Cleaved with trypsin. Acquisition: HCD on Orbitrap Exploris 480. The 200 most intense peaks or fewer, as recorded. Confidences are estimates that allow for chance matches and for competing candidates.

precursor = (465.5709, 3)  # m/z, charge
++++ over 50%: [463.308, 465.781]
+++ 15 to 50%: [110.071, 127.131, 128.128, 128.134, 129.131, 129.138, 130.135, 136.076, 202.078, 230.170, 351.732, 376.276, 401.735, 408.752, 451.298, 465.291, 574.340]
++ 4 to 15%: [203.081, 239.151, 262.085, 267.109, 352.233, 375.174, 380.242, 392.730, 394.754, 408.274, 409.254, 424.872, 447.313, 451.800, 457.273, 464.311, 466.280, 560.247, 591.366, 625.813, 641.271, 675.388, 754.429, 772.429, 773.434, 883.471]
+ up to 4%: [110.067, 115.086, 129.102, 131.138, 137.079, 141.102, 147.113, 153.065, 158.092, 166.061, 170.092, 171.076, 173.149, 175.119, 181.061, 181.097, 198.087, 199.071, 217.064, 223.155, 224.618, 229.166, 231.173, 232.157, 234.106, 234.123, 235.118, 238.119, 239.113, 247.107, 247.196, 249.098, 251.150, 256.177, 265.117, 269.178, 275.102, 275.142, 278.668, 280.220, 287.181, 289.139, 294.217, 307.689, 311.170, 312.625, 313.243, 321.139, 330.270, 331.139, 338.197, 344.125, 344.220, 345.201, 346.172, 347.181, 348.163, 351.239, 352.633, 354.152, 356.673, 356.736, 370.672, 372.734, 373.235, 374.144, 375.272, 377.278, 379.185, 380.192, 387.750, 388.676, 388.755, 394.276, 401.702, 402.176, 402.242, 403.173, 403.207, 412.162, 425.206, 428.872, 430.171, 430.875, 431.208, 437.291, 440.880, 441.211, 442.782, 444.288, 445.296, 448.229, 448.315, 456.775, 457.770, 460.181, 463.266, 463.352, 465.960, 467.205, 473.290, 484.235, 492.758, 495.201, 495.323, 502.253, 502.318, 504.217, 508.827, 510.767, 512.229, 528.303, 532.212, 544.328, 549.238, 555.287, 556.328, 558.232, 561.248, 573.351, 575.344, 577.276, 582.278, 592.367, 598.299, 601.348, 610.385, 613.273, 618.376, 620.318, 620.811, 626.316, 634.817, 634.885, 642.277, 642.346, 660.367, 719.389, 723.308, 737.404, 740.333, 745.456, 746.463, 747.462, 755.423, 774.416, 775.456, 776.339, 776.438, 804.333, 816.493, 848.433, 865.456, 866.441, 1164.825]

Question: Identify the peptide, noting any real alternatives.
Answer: M(+15.99)NLHEYQSK(+229.16)
How sure: confident
Also possible: nothing close

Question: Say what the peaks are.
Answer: 463.308 y2, 128.134 reporter ion, 136.076 Imm-Y, 127.131 reporter ion, 128.128 reporter ion, 376.276 y1, 129.138 reporter ion, 130.135 reporter ion, 230.170 tag ion, 129.131 reporter ion, 110.071 Imm-H, 574.340 y3-NH3, 591.366 y3, 754.429 y4, 641.271 b5, 464.311 y2 M+1, 375.174 b3, 883.471 y5, 262.085 b2, 866.441 y5-NH3, 577.276 b5-CH4SO, 287.181 y3-H2O 2+, 737.404 y4-NH3, 512.229 b4, 502.253 y6-NH3 2+, 575.344 y3-NH3 M+1, 448.229 b4-CH4SO, 380.192 int(LHE), 804.333 b6, 445.296 y2-H2O, 484.235 a4, 573.351 y3-H2O, 377.278 y1 M+1, 740.333 b6-CH4SO, 865.456 y5-H2O, 223.155 y2-H2O 2+, 198.087 b2-CH4SO, 232.157 y2 2+, 312.625 b5-NH3 2+, 510.767 y6 2+, 558.232 int(HEYQ), 137.079 Imm-Y M+1, 311.170 b3-CH4SO, 231.173 tag ion M+1, 592.367 y3 M+1, 321.139 b5 2+, 430.171 int(HEY), 412.162 int(HEY-H2O), 776.339 a6, 495.201 b4-NH3, 613.273 a5, 131.138 reporter ion, 642.277 b5 M+1